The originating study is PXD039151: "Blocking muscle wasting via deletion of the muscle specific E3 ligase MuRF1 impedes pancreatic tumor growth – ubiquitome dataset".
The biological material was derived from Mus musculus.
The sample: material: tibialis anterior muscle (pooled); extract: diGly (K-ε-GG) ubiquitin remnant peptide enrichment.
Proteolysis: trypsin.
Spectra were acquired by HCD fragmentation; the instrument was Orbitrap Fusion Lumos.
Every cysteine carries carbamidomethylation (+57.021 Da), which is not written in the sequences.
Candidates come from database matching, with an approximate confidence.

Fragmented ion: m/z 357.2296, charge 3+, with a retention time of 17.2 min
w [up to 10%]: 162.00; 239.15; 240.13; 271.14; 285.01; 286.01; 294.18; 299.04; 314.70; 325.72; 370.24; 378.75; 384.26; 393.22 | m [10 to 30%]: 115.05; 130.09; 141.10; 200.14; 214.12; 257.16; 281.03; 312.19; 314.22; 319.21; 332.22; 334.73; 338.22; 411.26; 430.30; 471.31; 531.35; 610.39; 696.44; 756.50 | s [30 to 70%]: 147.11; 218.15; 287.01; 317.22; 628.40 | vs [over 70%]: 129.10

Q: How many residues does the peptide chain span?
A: Length: 9 residues.

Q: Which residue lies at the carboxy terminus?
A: Lysine (K).

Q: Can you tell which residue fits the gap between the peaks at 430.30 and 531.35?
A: The observed gap, 101.05, agrees with the residue mass of threonine (T), 101.05.

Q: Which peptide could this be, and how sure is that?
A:
1. AK(gg)KPTLVAK (near certain, 98%)

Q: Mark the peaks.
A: y1-H2O (129.10) | y1-NH3 (130.09) | y1 (147.11) | y2-H2O (200.14) | y2 (218.15) | internal-PTL-H2O (294.18) | internal-PTL (312.19) | y6++ (314.70) | y3 (317.22) | y7-NH3++ (370.24) | y7++ (378.75) | internal-PTLV (411.26) | y4 (430.30) | y5 (531.35) | y6-H2O (610.39) | y6 (628.40) | y7 (756.50)

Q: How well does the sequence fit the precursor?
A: Compared with the calculated m/z (357.2291), the error amounts to +1.3 ppm.

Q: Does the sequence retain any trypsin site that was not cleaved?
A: Count: 0.

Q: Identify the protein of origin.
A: Elongation factor 1-delta (Eef1d, P57776), residues 187 to 195.